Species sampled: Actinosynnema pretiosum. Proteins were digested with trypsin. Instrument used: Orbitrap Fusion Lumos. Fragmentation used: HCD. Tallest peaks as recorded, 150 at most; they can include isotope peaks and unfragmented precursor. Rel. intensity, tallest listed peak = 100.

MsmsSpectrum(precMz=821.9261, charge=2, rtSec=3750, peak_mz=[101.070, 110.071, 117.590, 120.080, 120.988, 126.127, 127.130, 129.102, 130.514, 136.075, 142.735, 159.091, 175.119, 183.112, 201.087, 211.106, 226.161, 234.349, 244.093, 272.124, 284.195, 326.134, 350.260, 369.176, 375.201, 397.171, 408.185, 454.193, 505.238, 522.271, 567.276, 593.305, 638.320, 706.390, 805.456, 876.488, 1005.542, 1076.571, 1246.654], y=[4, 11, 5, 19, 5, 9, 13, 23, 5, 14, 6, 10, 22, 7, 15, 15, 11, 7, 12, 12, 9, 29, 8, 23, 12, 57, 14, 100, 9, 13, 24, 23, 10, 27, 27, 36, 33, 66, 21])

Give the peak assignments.
101.07 -> immonium Q; 120.08 -> immonium F; 175.12 -> y(1); 183.11 -> a(2); 201.09 -> int. AE; 211.11 -> b(2); 244.09 -> int. DAG; 272.12 -> int. AEA; 284.20 -> int. AVL; 326.13 -> b(3); 369.18 -> a(4); 375.20 -> y(3); 397.17 -> b(4); 454.19 -> b(5); 505.24 -> y(4)-NH3; 522.27 -> y(4); 567.28 -> b(6); 593.31 -> y(5); 638.32 -> b(7); 706.39 -> y(6); 805.46 -> y(7); 876.49 -> y(8); 1005.54 -> y(9); 1076.57 -> y(10); 1246.65 -> y(12)

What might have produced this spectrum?
1. [-17.0265]-QVDAGLAEAVLAFAER, 0.99

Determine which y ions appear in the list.
y1, y3, y4, y5, y6, y7, y8, y9, y10 and y12.

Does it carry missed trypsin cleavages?
No, none.

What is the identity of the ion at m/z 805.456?
m/z 805.456 is due to y(7), that is, the last 7 residues (VLAFAER), charge 1+.

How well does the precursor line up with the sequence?
Calculation gives m/z 821.9254, hence an error of +0.9 ppm.